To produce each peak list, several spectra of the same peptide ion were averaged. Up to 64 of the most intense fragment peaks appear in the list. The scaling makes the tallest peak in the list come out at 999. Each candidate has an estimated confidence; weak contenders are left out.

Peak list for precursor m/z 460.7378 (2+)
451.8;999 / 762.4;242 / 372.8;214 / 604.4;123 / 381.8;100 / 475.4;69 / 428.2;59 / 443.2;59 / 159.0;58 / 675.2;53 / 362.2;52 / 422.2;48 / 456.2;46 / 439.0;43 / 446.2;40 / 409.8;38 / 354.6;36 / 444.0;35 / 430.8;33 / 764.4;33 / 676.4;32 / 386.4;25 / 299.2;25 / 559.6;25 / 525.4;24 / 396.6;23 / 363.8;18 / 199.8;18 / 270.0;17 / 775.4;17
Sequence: SASAELQSK - 99%
Bond coverage: 4 of 8
Residues the ladder does not order: S1-A2, S3-A4, Q7-K9
Fragment ions: {"159.0": "b(2)", "299.2": "b(4)-H2O", "362.2": "y(3)", "372.8": "y(7)-H2O++", "381.8": "y(7)++", "428.2": "b(5)-H2O", "446.2": "b(5)", "451.8": "precursor-H2O++", "475.4": "y(4)", "604.4": "y(5)", "762.4": "y(7)"}

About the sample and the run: The sample was sourced from Danio rerio. Dissociation method: CID. Expect fragment mass errors of up to 0.5 m/z.